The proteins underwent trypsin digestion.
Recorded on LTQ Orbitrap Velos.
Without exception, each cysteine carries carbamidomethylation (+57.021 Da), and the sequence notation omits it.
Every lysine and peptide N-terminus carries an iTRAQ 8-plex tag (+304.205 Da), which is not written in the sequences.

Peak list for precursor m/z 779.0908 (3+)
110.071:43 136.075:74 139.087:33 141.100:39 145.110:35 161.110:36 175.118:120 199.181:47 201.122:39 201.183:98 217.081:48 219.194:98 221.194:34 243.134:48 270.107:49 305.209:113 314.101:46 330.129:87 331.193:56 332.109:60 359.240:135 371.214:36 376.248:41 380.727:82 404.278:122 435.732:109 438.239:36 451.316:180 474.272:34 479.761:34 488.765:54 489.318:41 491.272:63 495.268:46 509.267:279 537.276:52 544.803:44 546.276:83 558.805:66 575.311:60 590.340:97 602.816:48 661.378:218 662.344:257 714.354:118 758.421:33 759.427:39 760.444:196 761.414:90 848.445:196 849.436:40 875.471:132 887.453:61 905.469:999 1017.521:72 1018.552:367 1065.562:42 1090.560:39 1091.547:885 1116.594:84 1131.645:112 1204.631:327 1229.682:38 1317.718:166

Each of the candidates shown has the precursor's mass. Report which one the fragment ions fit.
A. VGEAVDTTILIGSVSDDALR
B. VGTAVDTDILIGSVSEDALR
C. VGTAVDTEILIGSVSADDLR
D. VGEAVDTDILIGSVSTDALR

VGEAVDTDILIGSVSTDALR, choice D. Matching b and y ions: 8 for A, 5 for B, 3 for C and 18 for D.

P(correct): 0.99
Ions assigned: y1 (175.118); y3 (359.240); y4 (474.272); y5 (575.311); y6 (662.344); y7 (761.414); y8 (848.445); y9 (905.469); y10 (1018.552); y11 (1131.645); b1 (404.278); b3 (590.340); b4 (661.378); b5 (760.444); b6 (875.471); b8 (1091.547); b9 (1204.631); b10 (1317.718); y9-H2O (887.453); int(DT) (217.081); int(DTD) (332.109); cleaved tag (305.209)